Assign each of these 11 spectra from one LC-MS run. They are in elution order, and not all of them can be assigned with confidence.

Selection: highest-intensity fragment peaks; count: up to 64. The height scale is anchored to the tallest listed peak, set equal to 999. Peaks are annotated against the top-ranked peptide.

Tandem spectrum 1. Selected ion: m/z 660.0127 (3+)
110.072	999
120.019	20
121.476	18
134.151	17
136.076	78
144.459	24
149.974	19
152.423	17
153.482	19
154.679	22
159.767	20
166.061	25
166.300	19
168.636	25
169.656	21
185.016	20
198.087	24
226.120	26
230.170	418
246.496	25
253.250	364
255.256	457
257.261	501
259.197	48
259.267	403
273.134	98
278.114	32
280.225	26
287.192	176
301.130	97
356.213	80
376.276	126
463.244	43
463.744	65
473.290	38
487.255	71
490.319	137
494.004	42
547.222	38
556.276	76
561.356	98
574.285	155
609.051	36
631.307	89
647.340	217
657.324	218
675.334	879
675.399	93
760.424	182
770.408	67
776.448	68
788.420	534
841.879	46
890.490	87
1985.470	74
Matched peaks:
mz,ion
110.072,immonium H
675.334,b5
788.420,b6
230.170,cleaved tag
657.324,b5-H2O
647.340,a5
760.424,a6
287.192,b1
574.285,b4
490.319,y2
376.276,y1
273.134,int HY-CO
561.356,y3
301.130,int HY
675.399,y4
890.490,y6
356.213,b2
136.076,immonium Y
556.276,b4-H2O
487.255,b3
776.448,y5
770.408,b6-H2O
259.197,a1
463.244,b7^2
473.290,y2-NH3
278.114,int YN
Candidates, best first:
1) [TMT6plex]-GS[Dehydrated]MSTIHYNTNANK[TMT6plex] (85%)
2) [TMT6plex]-GSMS[Dehydrated]TIHYNTNANK[TMT6plex] (5%)
Source protein: p54 protein (p54, O49927)
Residues: 334-347

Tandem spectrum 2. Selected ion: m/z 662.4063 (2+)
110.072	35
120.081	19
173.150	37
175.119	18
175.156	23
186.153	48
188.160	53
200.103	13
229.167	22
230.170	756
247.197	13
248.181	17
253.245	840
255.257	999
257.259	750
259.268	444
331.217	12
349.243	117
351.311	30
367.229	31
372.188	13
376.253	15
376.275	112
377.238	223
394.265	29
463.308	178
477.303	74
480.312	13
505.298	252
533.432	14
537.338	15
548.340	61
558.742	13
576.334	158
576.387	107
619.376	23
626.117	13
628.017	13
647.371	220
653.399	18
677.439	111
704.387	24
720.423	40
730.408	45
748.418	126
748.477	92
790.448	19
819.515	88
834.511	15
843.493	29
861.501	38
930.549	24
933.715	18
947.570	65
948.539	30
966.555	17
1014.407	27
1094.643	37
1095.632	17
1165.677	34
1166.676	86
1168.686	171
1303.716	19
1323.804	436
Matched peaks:
mz,ion
230.170,cleaved tag
1323.804,precursor
505.298,b2
377.238,b1
647.371,b4
463.308,y2
576.334,b3
748.418,b5
349.243,a1
376.275,y1
677.439,y4
576.387,y3
748.477,y5
819.515,y6
477.303,a2
947.570,y7
548.340,a3
730.408,b5-H2O
720.423,a5
861.501,b6
948.539,b7
843.493,b6-H2O
930.549,y7-NH3
619.376,a4
120.081,immonium F
653.399,precursor-H2O^2
372.188,int QAAT
Candidates, best first:
1) [TMT6plex]-FQAATLSK[TMT6plex] (99%)
Source protein: Probable UDP-arabinopyranose mutase 1 (UPTG, O04300)
Residues: 293-300

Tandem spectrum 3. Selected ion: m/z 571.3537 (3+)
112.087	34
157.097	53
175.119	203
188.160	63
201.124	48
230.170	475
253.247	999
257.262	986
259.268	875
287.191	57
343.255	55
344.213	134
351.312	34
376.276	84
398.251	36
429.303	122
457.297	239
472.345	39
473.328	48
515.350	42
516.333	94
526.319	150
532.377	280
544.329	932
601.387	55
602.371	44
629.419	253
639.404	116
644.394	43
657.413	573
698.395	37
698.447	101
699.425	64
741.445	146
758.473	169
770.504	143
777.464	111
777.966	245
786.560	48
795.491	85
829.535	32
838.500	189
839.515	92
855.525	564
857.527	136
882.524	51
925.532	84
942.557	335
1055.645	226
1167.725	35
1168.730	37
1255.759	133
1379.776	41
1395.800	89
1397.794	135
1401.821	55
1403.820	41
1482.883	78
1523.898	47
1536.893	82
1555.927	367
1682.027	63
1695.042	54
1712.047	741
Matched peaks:
mz,ion
1712.047,precursor
657.413,y4
855.525,b5
230.170,cleaved tag
942.557,b6
1055.645,b7
838.500,b5-NH3
770.504,y5
857.527,y6
639.404,y4-H2O
839.515,y6-H2O
376.276,y1
925.532,b6-NH3
699.425,b4
343.255,b1
473.328,y2
112.087,immonium R-NH3
Candidates, best first:
1) [TMT6plex]-LINERSLSPPK[TMT6plex] (70%)

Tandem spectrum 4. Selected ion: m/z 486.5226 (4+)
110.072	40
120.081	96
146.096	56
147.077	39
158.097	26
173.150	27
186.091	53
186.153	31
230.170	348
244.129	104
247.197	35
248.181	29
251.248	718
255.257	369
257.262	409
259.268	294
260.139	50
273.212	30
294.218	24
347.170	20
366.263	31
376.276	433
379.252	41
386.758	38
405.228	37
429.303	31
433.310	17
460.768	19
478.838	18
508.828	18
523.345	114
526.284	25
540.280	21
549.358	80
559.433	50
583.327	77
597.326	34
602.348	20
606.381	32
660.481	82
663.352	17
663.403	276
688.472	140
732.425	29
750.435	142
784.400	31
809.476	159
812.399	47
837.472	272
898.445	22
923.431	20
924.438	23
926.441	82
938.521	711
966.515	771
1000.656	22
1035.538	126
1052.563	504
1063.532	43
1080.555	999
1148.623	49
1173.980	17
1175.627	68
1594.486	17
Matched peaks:
mz,ion
1080.555,b5
966.515,b4
938.521,a4
1052.563,a5
376.276,y1
230.170,cleaved tag
663.403,y4
837.472,b3
809.476,a3
750.435,y5
688.472,b2
523.345,y2
120.081,immonium F
660.481,a2
1175.627,b6-H2O
559.433,a1
1063.532,b5-NH3
597.326,b6^2
606.381,y3
784.400,b10^2
732.425,y5-H2O
294.218,b1^2
Candidates, best first:
1) [+229.1629]-K[+229.1629]TC[+45.9877]ENLSGT[-18.0106]FK[+229.1629] (40%)

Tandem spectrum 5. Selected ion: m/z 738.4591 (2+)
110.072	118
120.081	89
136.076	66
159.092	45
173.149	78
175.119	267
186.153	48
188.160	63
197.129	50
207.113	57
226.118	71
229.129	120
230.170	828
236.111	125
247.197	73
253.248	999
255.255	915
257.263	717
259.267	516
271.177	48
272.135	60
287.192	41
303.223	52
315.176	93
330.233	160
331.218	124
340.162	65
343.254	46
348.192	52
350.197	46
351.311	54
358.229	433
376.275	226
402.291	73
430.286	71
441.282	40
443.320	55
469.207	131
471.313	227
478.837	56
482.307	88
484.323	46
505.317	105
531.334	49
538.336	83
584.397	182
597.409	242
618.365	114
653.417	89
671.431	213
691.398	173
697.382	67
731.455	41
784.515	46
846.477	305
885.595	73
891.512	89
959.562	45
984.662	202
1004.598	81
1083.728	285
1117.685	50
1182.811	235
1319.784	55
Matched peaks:
mz,ion
230.170,cleaved tag
358.229,b1
471.313,b2
376.275,y1
671.431,b4
584.397,b3
691.398,y3
330.233,a1
505.317,y2
653.417,b4-H2O
891.512,y5
1004.598,y6
443.320,a2
1117.685,y7
784.515,b5
159.092,immonium W
Candidates, best first:
1) [TMT6plex]-QILSIWEK[TMT6plex] at M+1 (99%)
Source protein: fructokinase (KIW84_057973, A0A9D4X4P7)
Residues: 192-199

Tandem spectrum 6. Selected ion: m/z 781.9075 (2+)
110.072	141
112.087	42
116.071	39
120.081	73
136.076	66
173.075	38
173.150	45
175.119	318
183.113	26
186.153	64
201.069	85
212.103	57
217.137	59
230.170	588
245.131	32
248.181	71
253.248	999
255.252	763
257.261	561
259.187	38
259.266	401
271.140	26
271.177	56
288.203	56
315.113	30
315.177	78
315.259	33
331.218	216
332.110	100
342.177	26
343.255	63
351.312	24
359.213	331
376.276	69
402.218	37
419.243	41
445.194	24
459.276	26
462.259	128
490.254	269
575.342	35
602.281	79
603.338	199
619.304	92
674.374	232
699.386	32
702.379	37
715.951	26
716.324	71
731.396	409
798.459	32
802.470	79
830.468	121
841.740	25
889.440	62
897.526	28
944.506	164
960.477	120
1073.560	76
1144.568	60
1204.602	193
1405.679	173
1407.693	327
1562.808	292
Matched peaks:
mz,ion
230.170,cleaved tag
731.396,b5
359.213,b1
175.119,y1
1562.808,precursor
490.254,b2
674.374,b4
331.218,a1
603.338,b3
1204.602,y11
944.506,b7
462.259,a2
830.468,b6
960.477,y9
332.110,int PCM
619.304,y5
602.281,y5-NH3
802.470,a6
1073.560,y10
716.324,y6-NH3
889.440,y8
1144.568,b9
288.203,y2
271.177,y2-NH3
112.087,immonium R-NH3
419.243,y3
402.218,y3-NH3
575.342,a3
315.113,int NPC
342.177,int AGVN
271.140,int GVN
445.194,int PCMI
Candidates, best first:
1) [+229.1629]-EMLAGVNPCMIR (90%)

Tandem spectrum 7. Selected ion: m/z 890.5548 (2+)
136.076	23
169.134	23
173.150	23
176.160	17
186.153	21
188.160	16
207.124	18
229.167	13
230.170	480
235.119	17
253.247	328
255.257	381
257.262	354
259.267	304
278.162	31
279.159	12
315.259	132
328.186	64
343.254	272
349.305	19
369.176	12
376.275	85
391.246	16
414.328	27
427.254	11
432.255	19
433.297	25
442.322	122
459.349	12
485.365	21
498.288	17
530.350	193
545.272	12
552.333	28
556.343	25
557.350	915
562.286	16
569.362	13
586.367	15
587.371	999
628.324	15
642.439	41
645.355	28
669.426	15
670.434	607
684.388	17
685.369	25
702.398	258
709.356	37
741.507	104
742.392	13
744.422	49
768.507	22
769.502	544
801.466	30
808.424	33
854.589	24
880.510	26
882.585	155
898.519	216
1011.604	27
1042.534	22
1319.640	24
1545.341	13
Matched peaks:
mz,ion
587.371,y4
557.350,b3
670.434,b4
769.502,b5
230.170,cleaved tag
343.254,b1
702.398,y5
898.519,y7
530.350,y3
882.585,b6
315.259,a1
442.322,b2
741.507,a5
376.275,y1
328.186,int VDL
642.439,a4
801.466,y6
414.328,a2
1011.604,y8
685.369,y5-NH3
433.297,y2
854.589,a6
569.362,y4-H2O
369.176,int PVN[Deamidated]G
427.254,int VDLV
Candidates, best first:
1) [TMT6plex]-LVDLVIPVN[Deamidated]GPGK[TMT6plex] (99%)

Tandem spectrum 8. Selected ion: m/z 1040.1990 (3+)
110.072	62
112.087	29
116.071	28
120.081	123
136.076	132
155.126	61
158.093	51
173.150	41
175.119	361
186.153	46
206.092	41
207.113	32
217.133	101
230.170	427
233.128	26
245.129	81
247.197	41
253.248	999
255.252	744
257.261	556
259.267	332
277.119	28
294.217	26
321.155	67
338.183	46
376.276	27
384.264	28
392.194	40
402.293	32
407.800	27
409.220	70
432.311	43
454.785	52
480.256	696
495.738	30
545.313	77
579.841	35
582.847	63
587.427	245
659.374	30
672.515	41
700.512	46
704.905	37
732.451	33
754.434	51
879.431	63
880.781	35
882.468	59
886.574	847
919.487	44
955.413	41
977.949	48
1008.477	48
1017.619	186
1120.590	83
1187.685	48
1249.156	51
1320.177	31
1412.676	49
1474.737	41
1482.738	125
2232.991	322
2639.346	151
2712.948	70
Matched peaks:
mz,ion
886.574,b4
480.256,y4
230.170,cleaved tag
175.119,y1
2232.991,y19
587.427,b1
1017.619,b5
2639.346,b19
136.076,immonium Y
120.081,immonium F
217.133,int FP-CO
1120.590,b15^2
245.129,int FP
409.220,y3
321.155,y2-NH3
582.847,b6^2
879.431,y8
882.468,b11^2
158.093,y1-NH3
1412.676,y13
1008.477,y9
977.949,y17^2
338.183,y2
700.512,b2
672.515,a2
392.194,y3-NH3
704.905,b8^2
1320.177,b19^2
495.738,y9-H2O^2
112.087,immonium R-NH3
277.119,int FE
294.217,b1^2
Candidates, best first:
1) [TMT6plex]-K[TMT6plex]IADMFPFFEGTVFENGIDAAYR with a sodium ion in place of a proton (+21.982 Da) (unlocalised) (90%)

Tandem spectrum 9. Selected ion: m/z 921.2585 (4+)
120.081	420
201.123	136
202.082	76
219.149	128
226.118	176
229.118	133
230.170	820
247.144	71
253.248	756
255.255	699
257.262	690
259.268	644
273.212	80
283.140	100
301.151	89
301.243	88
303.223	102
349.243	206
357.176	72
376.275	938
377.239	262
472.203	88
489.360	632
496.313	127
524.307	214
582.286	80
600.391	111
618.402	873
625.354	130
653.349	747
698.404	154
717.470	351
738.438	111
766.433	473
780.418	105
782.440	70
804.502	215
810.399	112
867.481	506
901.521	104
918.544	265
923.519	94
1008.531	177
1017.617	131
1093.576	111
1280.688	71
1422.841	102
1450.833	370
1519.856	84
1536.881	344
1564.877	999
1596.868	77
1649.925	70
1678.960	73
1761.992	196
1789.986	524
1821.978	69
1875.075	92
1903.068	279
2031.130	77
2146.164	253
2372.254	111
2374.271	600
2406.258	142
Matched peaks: nothing assigned
Candidates, best first: no peptide assigned

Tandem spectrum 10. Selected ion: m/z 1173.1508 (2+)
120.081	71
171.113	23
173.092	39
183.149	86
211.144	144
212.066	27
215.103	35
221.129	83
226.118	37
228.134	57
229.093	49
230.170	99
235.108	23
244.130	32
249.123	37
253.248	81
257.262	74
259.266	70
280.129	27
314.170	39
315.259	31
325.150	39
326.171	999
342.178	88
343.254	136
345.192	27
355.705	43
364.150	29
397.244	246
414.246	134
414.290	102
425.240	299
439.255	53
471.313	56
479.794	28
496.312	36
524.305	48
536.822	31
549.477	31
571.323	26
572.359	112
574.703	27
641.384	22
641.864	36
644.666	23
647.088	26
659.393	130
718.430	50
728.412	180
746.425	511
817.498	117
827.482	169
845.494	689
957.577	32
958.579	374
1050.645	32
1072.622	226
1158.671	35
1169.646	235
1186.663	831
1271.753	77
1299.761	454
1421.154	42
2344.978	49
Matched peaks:
mz,ion
326.171,int PLD
1186.663,b10
845.494,b7
746.425,b6
958.579,b8
425.240,int PLDV
1169.646,b10-NH3
1072.622,b9
728.412,b6-H2O
827.482,b7-H2O
211.144,int LP
343.254,b1
659.393,b5
817.498,a7
572.359,b4
414.290,b2
230.170,cleaved tag
342.178,int INN
183.149,int LP-CO
221.129,int TF-CO
120.081,immonium F
228.134,int IN
471.313,b3
439.255,int LPLD
718.430,a6
229.093,int NN
524.305,int PLDVV
173.092,int AT
314.170,int DVV
226.118,int AAT-H2O
249.123,int TF
215.103,int DV
1158.671,a10
244.130,int AAT
315.259,a1
364.150,y3-NH3
280.129,y2
171.113,int VA
641.384,b5-H2O
Candidates, best first:
1) [TMT6plex]-LAGTSSVINNLPLDVVAATFN (99%)

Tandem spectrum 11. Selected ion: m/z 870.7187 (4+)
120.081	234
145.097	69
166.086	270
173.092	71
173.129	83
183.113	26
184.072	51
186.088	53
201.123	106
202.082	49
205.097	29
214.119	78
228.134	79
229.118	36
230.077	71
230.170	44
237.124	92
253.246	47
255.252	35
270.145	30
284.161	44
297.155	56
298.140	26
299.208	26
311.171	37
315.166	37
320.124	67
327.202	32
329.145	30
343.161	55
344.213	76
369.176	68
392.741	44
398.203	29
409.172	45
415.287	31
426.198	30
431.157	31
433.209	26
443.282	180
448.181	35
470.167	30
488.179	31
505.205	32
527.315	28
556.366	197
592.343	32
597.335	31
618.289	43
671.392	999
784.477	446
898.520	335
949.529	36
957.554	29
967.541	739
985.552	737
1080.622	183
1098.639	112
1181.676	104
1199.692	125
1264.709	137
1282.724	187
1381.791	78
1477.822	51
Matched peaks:
mz,ion
671.392,b4
967.541,b7-H2O
985.552,b7
784.477,b5
898.520,b6
166.086,y1
120.081,immonium F
556.366,b3
1282.724,b10-H2O
1080.622,b8-H2O
443.282,b2
1199.692,b9
1098.639,b8
201.123,int SL
1181.676,b9-H2O
237.124,y2
173.129,int SL-CO
228.134,int IN
1381.791,b11-H2O
214.119,int VGG
344.213,b1
230.077,int DN
173.092,int TA
145.097,int TA-CO
320.124,int GFD
297.155,int INS-H2O
343.161,int DIN
186.088,int GQ
184.072,int NS-H2O
202.082,int NS
230.170,cleaved tag
315.166,int INS
229.118,int LD
448.181,int QGFD
327.202,int GGVI
415.287,a2
329.145,int VDN
205.097,int GF
957.554,a7
183.113,int SL-H2O
433.209,int GFDI
Candidates, best first:
1) [TMT6plex]-NVLDINSLTTVGGVIGQGFDILGSTVDNLTAF (90%)

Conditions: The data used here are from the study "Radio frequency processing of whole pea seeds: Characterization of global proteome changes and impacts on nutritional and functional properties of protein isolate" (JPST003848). Species sampled: Lathyrus oleraceus subsp. oleraceus. Sample conditions: material: seed protein isolate. Protease for the digest: trypsin. The instrument used was Q Exactive.